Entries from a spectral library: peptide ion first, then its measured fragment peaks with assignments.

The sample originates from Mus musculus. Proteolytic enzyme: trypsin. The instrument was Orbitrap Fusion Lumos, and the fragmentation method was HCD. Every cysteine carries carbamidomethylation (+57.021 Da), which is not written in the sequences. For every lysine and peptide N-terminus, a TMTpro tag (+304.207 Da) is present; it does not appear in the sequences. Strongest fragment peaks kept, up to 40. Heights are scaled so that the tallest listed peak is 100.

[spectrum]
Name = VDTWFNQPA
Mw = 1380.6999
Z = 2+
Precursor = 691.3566
m/z	INTENSITY [%]	annotation
110.071	32
120.081	87	imm(F)
159.092	66	imm(W)
167.081	14
170.060	10
175.119	14
178.370	34
187.108	100	y2
209.092	10
213.087	21
230.170	69
232.177	18
233.180	36
243.109	12	internal NQ
262.118	12	internal FN
297.156	10	y3-H2O
305.214	66	tag ion
323.225	14
376.288	13	a1
388.288	36
404.283	33	b1
418.299	12
420.241	10
451.320	33
461.304	14
519.310	43	b2
548.336	45
548.372	20
576.331	54
593.358	11
602.346	18	b3-H2O
619.373	65
620.357	62	b3
645.425	11
778.441	32	a4
788.424	16	b4-H2O
806.436	51	b4
953.503	18	b5
1067.545	12	b6
1225.648	9
Assignment confidence: 99%

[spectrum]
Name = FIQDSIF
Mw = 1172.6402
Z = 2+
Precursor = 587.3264
m/z	INTENSITY [%]	annotation
120.081	12	imm(F)
166.086	11	y1
173.128	6
175.071	2	internal DS-CO
185.055	3	internal DS-H2O
203.066	2	internal DS
226.082	2
227.066	8
230.170	2
242.150	3	internal IQ
244.092	10	internal QD
269.189	2
278.077	3
279.170	5	y2
283.187	6
291.700	2
295.103	3
296.087	6
305.214	5	tag ion
313.114	8
340.150	3
347.216	5
357.177	3	internal IQD
404.729	2
424.287	9	a1
451.279	6
452.282	100	b1
537.371	8	a2
564.363	5
565.366	93	b2
582.392	6
665.429	3	a3
693.424	23	b3
791.424	2	b4-NH3
807.448	3
808.450	47	b4
867.487	8	a5
876.470	2
877.471	50	b5-H2O
895.482	32	b5
Assignment confidence: 99%

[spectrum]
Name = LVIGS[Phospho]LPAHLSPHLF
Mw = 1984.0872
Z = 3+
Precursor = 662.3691
m/z	INTENSITY [%]	annotation
110.071	80	imm(H)
120.081	29	imm(F)
136.076	17
178.371	19
185.092	17	internal SP
207.124	18	internal PH-CO
211.144	16	internal LP
212.139	39
230.170	15
235.119	22	internal PH
251.150	18	internal HL
279.170	20	y2
305.214	27	tag ion
387.745	48
388.288	16
401.743	17
416.229	18	y3
418.298	56	b1
421.295	76
435.293	19
451.320	19
491.788	26
506.272	14	internal PAHLS
513.282	22	y4
517.367	100	b2
527.658	18
573.870	28
587.867	40	b9-H3PO4^2
630.451	54	b3
644.408	23	b10-H3PO4^2
678.920	34
687.925	51	b11-H3PO4^2
697.914	16
698.415	24
736.451	26	b12-H3PO4^2
756.493	23	b5-H3PO4
841.582	19
869.577	45	b6-H3PO4
1018.545	15	y9
1037.666	34	b8-H3PO4
Assignment confidence: 99%